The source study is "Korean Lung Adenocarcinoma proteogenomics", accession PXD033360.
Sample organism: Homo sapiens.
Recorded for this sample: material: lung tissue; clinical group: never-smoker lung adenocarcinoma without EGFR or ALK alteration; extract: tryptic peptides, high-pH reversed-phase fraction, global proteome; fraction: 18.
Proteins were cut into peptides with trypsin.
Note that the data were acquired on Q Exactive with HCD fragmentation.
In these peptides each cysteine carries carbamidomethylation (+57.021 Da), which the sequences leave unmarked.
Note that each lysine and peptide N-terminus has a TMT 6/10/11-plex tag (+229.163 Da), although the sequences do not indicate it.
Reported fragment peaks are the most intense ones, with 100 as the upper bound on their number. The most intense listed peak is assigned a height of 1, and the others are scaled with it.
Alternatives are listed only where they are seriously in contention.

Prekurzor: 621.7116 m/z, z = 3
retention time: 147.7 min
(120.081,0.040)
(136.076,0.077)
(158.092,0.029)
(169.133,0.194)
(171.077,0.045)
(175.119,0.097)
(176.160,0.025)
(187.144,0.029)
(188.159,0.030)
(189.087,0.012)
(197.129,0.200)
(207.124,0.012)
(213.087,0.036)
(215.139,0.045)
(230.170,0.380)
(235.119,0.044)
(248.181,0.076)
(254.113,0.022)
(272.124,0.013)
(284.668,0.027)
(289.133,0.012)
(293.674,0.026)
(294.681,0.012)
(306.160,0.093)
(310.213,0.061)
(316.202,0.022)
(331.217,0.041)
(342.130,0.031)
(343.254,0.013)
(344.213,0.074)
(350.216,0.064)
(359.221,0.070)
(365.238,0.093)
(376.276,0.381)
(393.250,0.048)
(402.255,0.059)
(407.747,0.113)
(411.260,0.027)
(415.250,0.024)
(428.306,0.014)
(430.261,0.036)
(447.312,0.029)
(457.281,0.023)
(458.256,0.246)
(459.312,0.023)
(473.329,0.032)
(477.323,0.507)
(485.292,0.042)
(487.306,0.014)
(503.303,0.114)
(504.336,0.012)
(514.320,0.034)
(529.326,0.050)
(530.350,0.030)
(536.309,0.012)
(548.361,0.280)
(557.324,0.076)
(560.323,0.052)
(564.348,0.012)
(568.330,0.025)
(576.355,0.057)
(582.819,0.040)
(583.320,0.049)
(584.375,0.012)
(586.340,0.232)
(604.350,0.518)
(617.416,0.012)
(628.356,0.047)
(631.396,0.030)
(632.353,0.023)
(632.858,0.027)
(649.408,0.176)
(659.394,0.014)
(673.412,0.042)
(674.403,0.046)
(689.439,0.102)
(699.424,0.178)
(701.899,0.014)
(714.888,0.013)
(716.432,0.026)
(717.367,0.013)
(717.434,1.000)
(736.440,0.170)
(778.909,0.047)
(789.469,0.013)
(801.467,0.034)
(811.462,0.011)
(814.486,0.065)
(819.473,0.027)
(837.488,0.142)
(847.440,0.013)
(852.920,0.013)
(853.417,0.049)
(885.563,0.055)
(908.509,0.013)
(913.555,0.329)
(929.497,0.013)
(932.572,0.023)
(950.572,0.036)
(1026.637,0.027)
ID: TATTLPVLTSTATK, probability 99%
Elemental formula: C77[13C]8H149N17[15N]2O26
Calculated monoisotopic mass: 1862.1130 Da
Intensity explained: 69%
Source protein: Mucin-5B (MUC5B, Q9HC84)
Protein's organism: Homo sapiens
Order taken from the database: none
Peak annotations: b5 = 717.434, b4 = 604.350, y2 = 477.323, y1 = 376.276, intact tag = 230.170, b7 = 913.555, y3 = 548.361, b4-H2O = 586.340, internal PV = 197.129, internal PV-CO = 169.133, b5-H2O = 699.424, y4 = 649.408, y5 = 736.440, y6 = 837.488, b3 = 503.303, a5 = 689.439, b6 = 814.486, internal LPV = 310.213, b2 = 402.255, a4 = 576.355, a7 = 885.563, internal TL = 215.139, internal TS-H2O = 171.077, b3-H2O = 485.292, b1 = 331.217, y7 = 950.572, y3-H2O = 530.350, y4-H2O = 631.396, internal TL-CO = 187.144, y6-H2O = 819.473, internal TLPV = 411.260, b8 = 1026.637, y2-H2O = 459.312, y4-H2O 2+ = 316.202, internal TS = 189.087